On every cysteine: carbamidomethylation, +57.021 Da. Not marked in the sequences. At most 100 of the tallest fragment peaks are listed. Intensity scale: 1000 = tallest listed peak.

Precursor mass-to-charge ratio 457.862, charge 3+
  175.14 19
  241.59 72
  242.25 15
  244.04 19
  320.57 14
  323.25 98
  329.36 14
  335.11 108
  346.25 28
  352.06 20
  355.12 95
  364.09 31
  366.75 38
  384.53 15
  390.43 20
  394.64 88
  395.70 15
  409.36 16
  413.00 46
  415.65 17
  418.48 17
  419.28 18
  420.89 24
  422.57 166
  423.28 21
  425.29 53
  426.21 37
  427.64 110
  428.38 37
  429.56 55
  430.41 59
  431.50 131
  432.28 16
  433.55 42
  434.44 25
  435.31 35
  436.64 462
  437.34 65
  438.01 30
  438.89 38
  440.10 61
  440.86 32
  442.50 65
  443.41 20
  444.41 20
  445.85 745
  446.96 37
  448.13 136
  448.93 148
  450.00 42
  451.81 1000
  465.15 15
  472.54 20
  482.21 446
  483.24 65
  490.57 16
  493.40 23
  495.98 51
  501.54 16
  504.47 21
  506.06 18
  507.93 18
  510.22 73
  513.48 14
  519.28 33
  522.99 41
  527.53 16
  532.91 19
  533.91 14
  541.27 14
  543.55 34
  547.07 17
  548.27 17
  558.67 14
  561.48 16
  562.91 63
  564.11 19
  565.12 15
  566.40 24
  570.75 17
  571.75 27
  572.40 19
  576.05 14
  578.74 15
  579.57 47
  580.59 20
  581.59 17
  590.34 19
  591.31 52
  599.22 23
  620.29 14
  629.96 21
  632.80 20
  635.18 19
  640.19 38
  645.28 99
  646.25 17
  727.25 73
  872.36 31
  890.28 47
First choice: ATHADSGSYFCR [99%]
PTMs: only the fixed ones | Elemental formula: C57H82N18O20S | Calculated mass: 1370.5673 Da | Share of listed intensity explained: 53% | Cleavages seen: 6 of 11 | Taxon: Rattus norvegicus | Observed mass: 1370.564 Da
Ions assigned: 323.25 -> y4^2+ | 335.11 -> y2 | 355.12 -> b8-18^2+ | 436.64 -> b9-18^2+ | 438.89 -> y7^2+ | 445.85 -> b9^2+ | 451.81 -> parent-18^3+ | 482.21 -> y3 | 483.24 -> y3 13C | 519.28 -> b10^2+ | 599.22 -> b11^2+ | 640.19 -> b7 | 645.28 -> y4 | 646.25 -> y4 13C | 727.25 -> b8 | 890.28 -> b9

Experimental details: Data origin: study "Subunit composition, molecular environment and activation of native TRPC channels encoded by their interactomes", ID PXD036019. Species in the dataset: Mus musculus and Rattus norvegicus. Sample conditions: material: brain plasma membrane-enriched fraction; extract: solubilised in ComplexioLyte CL-91. The protease used was trypsin. Acquired with CID fragmentation. The fragment scans are low resolution (about ±0.5 m/z).